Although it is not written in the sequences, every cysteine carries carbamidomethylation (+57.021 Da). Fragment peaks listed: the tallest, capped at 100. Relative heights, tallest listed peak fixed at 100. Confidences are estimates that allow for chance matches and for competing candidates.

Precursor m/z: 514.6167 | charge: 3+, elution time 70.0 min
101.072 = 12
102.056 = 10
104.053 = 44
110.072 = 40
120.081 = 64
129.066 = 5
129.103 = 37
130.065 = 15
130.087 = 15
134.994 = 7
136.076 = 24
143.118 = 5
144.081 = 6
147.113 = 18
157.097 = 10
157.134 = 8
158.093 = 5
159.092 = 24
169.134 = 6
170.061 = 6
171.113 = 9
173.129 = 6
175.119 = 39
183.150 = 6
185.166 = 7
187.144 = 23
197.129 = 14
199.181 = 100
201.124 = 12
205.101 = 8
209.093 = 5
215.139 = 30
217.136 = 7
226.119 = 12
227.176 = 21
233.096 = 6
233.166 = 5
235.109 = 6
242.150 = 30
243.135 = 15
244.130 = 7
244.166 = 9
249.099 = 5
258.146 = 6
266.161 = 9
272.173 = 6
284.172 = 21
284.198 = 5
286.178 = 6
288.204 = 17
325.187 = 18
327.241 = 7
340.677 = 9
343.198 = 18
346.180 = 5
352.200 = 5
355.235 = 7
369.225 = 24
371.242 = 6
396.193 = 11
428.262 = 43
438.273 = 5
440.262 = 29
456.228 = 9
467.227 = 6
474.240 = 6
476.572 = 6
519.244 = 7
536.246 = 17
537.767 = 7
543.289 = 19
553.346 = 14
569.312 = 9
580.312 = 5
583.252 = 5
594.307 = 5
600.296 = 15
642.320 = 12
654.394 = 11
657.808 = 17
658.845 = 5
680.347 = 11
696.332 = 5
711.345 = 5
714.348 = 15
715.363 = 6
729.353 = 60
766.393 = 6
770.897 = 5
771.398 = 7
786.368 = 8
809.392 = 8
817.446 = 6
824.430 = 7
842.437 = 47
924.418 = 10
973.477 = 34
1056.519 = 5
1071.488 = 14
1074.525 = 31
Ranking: {"LLGALTMLSETQHK": "99%"}
PTMs: none; Formula: C67H116N18O21S; Theoretical neutral mass: 1540.8283 Da; Error: -0.0 ppm; Backbone bonds with an ion: 10 of 13; Protein match: Gasdermin-D (GSDMD, P57764); Position in protein: 374-387; Neutral mass: 1540.828 Da; Stretches of unproven order: E10-Q12
Annotated peaks:
147.113 y1
284.172 y2
642.320 y5
729.353 y6
842.437 y7
973.477 y8
1074.525 y9
537.767 y9++
594.307 y10++
227.176 b2
284.198 b3
355.235 b4
129.103 y1-H2O
130.087 y1-NH3
266.161 y2-H2O
711.345 y6-H2O
824.430 y7-H2O
1056.519 y9-H2O
199.181 a2
327.241 a4
242.150 int(LGA)
286.178 int(ALT)
343.198 int(GALT)
346.180 int(LTM)
101.072 Imm-Q
102.056 Imm-E
104.053 Imm-M
110.072 Imm-H

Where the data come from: The biological source of the sample is Homo sapiens. Recorded for this sample: material: kidney tissue; method: LC-MS/MS, Q Exactive HF. Tandem mass spectra were obtained by HCD.